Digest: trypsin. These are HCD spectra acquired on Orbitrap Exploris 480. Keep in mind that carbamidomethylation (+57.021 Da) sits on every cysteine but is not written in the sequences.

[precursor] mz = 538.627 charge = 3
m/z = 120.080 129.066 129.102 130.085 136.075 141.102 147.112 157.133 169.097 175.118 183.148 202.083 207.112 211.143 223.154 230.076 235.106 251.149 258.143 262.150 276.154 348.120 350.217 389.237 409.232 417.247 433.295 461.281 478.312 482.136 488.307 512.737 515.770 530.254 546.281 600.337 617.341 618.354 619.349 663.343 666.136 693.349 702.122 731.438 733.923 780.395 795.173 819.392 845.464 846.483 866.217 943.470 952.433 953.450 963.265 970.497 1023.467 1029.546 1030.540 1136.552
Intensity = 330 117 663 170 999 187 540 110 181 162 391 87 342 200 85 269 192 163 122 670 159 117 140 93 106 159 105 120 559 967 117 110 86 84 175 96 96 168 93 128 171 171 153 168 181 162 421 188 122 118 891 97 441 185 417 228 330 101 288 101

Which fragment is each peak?
imm. F (120.08); y1-H2O (129.10); y1-NH3 (130.09); y1 (147.11); b2-NH3 (211.14); int(VIH) (350.22); b8-NH3(2+) (409.23); y4 (417.25); b4-NH3 (461.28); b4 (478.31); y5 (546.28); y6 (693.35); y7 (780.40); y9 (952.43); y10 (1023.47); y11 (1136.55)

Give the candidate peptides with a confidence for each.
KVIHIAGDSFENGVK (confidence 0.99)

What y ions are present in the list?
y1, y4, y5, y6, y7, y9, y10 and y11.

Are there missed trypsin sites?
1 left uncut: after K1.